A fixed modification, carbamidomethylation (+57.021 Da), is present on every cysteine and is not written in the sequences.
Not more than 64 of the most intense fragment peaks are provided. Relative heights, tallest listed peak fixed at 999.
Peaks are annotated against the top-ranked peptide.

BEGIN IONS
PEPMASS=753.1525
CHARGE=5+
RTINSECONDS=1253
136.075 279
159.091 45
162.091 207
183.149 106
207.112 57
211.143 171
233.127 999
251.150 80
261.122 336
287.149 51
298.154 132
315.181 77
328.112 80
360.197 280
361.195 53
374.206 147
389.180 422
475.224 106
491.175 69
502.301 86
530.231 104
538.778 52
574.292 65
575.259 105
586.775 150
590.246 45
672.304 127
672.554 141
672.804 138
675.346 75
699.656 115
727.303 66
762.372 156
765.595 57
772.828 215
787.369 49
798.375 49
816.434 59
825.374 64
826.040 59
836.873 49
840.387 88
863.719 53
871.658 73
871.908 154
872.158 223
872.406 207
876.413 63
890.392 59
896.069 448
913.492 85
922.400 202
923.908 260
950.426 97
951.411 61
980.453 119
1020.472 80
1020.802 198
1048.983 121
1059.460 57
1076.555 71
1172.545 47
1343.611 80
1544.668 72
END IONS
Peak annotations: 136.075: imm Y, 159.091: imm W, 183.149: internal PL-CO, 211.143: internal PL, 233.127: a2+, 251.150: internal HI, 261.122: b2+, 315.181: internal WK, 328.112: internal PDD, 360.197: y3+, 374.206: internal PLY, 389.180: b3+, 475.224: y4+, 491.175: internal YPDD, 502.301: internal KPLY, 530.231: y9++, 538.778: b8++, 574.292: y5+, 575.259: b4+, 586.775: y10++, 590.246: internal PDDYV, 675.346: y6+, 699.656: y18+++, 727.303: internal PDDYVH, 762.372: y7+, 772.828: y13++, 825.374: y21+++, 836.873: y14++, 863.719: y22+++, 896.069: y23+++, 913.492: b7+, 922.400: y8+, 923.908: y16++, 950.426: y24+++, 980.453: y17++, 1020.472: y26+++, 1020.802: y26+++ 13C, 1048.983: y18++, 1059.460: y9+, 1076.555: b8+, 1172.545: y10+, 1343.611: y23++, 1544.668: y13+
Proposed sequence: (+26.02)-AYQWKPLYPDDYVHISSKPCDLHCSTVDGQR - 0.85
Modifications: an acetaldehyde adduct on the N-terminus; Precursor error: -3.8 ppm; Share of listed intensity explained: 76%; Bonds covered: 21 of 30; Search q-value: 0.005; Observed mass: 3760.726 Da

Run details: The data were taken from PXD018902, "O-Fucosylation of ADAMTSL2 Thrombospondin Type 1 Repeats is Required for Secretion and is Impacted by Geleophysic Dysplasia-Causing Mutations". Origin (species): Mus musculus. The study maps glycan modifications on the thrombospondin type 1 repeats of ADAMTSL2, including O-fucosylation, glucose-fucose elongation, C-mannosylation and N-glycosylation. Recombinant mouse ADAMTSL2 (wild type or the geleophysic dysplasia mutant S641L) was expressed in HEK293T cells, purified and digested with trypsin or chymotrypsin for glycopeptide mass spectrometry. Conditions of this sample: strain: HEK293T (expression host); material: purified recombinant ADAMTSL2-Myc-6xHis protein. The digest was prepared with trypsin. Setup: Q Exactive, HCD.